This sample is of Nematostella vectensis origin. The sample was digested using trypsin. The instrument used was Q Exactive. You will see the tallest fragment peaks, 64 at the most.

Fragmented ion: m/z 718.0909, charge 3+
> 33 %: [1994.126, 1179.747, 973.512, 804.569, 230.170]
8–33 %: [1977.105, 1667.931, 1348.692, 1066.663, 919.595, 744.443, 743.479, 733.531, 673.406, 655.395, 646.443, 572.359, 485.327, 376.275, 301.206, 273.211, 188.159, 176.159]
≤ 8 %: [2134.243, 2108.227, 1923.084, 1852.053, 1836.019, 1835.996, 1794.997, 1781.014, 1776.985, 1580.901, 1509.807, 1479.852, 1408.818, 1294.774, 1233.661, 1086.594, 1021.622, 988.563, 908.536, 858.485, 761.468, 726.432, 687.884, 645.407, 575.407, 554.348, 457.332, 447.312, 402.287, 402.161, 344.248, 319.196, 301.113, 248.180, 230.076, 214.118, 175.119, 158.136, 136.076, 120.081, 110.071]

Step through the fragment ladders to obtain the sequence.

Given a precursor m/z of 718.0909 and a charge of 3+, the neutral mass equals 2151.251 Da.

y ions read from the C-terminal end; the starting point is water plus a proton (19.018):
y1 376.275: +357.257 = K(+229.16)
y2 733.531: +357.256 = K(+229.16)
y3 804.569: +71.038 = A
y4 919.595: +115.026 = D
y5 1066.663: +147.068 = F
y6 1179.747: +113.084 = L/I
y7 1294.774: +115.027 = D
y8 1408.818: +114.044 = N
y9 1479.852: +71.034 = A
y10 1580.901: +101.049 = T
y11 1667.931: +87.030 = S
y12 1781.014: +113.083 = L/I
y13 1852.053: +71.039 = A
End of the y ladder to MH+: 300.21 = A with the terminal +229.16

The b-ion series, read from the N-terminus, with a start of 1.007 (one proton):
b1 301.206: +300.199 = A with the terminal +229.16
b3 485.327: +184.121 = possibly A + L/I (order not shown)
b4 572.359: +87.032 = S
b5 673.406: +101.047 = T
b6 744.443: +71.037 = A
b7 858.485: +114.042 = N
b8 973.512: +115.027 = D
b9 1086.594: +113.082 = L/I
b10 1233.661: +147.067 = F
b11 1348.692: +115.031 = D
b13 1776.985: +428.293 = possibly A + K(+229.16) (order not shown)
End of the b ladder to MH+ - H2O: 357.26 = K(+229.16)

The spectrum is assigned to (+229.16)-AALSTANDIFDAK(+229.16)K(+229.16), calculated mass 2151.251 Da. Caveat: nothing in these steps tells L from I.

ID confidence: 99%
Peak annotations: imm(F) (120.081), internal ND (230.076), tag ion (230.170), a1 (273.211), internal AND (301.113), b1 (301.206), a2 (344.248), y1 (376.275), internal TAND (402.161), a3 (457.332), b3 (485.327), b4-H2O (554.348), b4 (572.359), a5 (645.407), b5-H2O (655.395), b5 (673.406), b6-H2O (726.432), y2 (733.531), b6 (744.443), y3 (804.569), b7 (858.485), y4 (919.595), b8 (973.512), y5 (1066.663), b9 (1086.594), y6 (1179.747), b10 (1233.661), y7 (1294.774), b11 (1348.692), y8 (1408.818), y9 (1479.852), y10 (1580.901), y11 (1667.931), b13 (1776.985), y12 (1781.014), y13 (1852.053)